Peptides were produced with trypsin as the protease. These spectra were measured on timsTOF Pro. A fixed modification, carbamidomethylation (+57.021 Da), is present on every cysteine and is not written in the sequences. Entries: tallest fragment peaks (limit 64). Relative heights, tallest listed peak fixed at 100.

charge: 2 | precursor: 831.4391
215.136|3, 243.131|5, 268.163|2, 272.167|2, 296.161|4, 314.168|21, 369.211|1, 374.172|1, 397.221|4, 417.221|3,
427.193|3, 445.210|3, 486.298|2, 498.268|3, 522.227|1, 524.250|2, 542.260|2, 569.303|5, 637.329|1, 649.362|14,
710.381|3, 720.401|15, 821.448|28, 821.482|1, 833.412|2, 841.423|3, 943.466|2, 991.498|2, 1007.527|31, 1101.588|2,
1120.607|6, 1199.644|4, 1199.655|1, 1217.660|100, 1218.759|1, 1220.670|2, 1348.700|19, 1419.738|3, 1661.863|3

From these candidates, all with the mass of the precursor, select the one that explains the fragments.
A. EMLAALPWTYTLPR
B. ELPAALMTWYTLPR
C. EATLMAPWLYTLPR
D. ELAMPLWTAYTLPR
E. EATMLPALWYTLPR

D, sequence ELAMPLWTAYTLPR. Matched b and y ions by option: 6 for A, 6 for B, 3 for C, 16 for D and 3 for E.

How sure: 0.99
Assignments: 272.17 = y2, 486.30 = y4, 649.36 = y5, 720.40 = y6, 821.45 = y7, 1007.53 = y8, 1120.61 = y9, 1217.66 = y10, 1348.70 = y11, 1419.74 = y12, 710.38 = y12++, 243.13 = b2, 314.17 = b3, 445.21 = b4, 542.26 = b5, 841.42 = b7, 1199.66 = y10-H2O, 296.16 = b3-H2O, 427.19 = b4-H2O, 524.25 = b5-H2O, 637.33 = b6-H2O, 215.14 = a2, 1661.86 = precursor, 397.22 = internal PLW, 498.27 = internal PLWT, 569.30 = internal PLWTA